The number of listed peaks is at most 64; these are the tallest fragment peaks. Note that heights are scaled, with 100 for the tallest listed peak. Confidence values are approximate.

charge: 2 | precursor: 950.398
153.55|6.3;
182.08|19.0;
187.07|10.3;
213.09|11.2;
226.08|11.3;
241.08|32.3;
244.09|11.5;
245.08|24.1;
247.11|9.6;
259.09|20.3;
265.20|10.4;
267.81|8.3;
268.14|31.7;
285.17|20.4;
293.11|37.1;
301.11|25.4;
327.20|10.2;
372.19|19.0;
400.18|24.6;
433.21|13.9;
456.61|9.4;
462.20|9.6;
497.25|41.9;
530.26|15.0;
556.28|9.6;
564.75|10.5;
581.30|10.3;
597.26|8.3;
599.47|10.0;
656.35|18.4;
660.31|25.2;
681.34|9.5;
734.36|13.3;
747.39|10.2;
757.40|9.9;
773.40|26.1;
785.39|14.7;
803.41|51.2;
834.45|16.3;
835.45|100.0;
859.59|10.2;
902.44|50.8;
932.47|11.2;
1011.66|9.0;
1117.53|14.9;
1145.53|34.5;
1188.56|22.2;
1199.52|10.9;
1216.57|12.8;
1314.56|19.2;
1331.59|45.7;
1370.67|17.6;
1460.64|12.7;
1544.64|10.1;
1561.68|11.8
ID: QRPDYLENEADEEEY (prob. 99%)
Molecular formula: C80H114N20O34
Calculated monoisotopic mass: 1898.7806 Da
Share of listed intensity explained: 41%
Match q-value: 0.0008
Taxon: Caenorhabditis elegans
Neutral mass: 1898.781 Da
Residues the ladder does not order: Q1-R2, P3-D4, N8-E9
Identified fragments: {"182.08": "y1+", "268.14": "b2-NH3+", "285.17": "b2+", "293.11": "y2-H2O+", "497.25": "b4+", "564.75": "b9-NH3++", "660.31": "b5+", "773.40": "b6+", "902.44": "b7+", "1117.53": "a9+", "1145.53": "b9+", "1188.56": "a10+", "1199.52": "b10-NH3+", "1216.57": "b10+", "1314.56": "b11-NH3+", "1331.59": "b11+", "1460.64": "b12+"}

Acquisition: The material is from Caenorhabditis elegans. Experimental condition: strain: syp-4::ha(ie29); gfp::cosa-1(meIs8); genotype: HA-tagged SYP-4, GFP-tagged COSA-1; material: meiotic nuclei from germline; time: young adult (48 hours after L1); medium: peptone-enriched nematode growth medium with E. coli OP50; treatment: bait: anti-HA antibody (SYP-4::HA); extract: anti-HA immunoprecipitation, in-gel digestion. Protease for the digest: chymotrypsin.